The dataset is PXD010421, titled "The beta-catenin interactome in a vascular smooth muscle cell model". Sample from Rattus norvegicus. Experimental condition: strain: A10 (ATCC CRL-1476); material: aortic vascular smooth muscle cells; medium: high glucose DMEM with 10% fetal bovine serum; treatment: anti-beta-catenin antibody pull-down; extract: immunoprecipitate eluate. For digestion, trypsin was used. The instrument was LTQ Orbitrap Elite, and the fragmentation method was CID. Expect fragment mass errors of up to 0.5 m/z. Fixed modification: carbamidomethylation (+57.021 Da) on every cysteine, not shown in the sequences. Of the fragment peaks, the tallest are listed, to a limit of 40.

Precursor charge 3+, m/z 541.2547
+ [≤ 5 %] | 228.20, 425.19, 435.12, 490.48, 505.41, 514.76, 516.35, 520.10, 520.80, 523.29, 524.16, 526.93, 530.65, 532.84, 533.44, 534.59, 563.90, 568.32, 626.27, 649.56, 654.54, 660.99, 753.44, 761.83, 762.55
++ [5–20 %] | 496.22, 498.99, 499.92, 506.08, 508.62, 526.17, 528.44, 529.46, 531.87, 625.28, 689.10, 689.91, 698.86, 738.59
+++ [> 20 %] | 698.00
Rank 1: VKPHEDYQEAYDK [0.99]
PTMs: none
Mass error: +0.2 ppm
Explained intensity: 49%
Bonds covered: 6 of 12
Peptide ends: one end was not made by the enzyme
Order not fixed by the main ion series: P3-E5, D6-Q8, Y11-K13
Annotated peaks:
m/z 228.20: b2+
m/z 425.19: y3+
m/z 496.22: y4+
m/z 498.99: b8++
m/z 516.35: y8++
m/z 563.90: b9++
m/z 625.28: y5+
m/z 626.27: y5+ isotope
m/z 698.00: y11++
m/z 761.83: y12++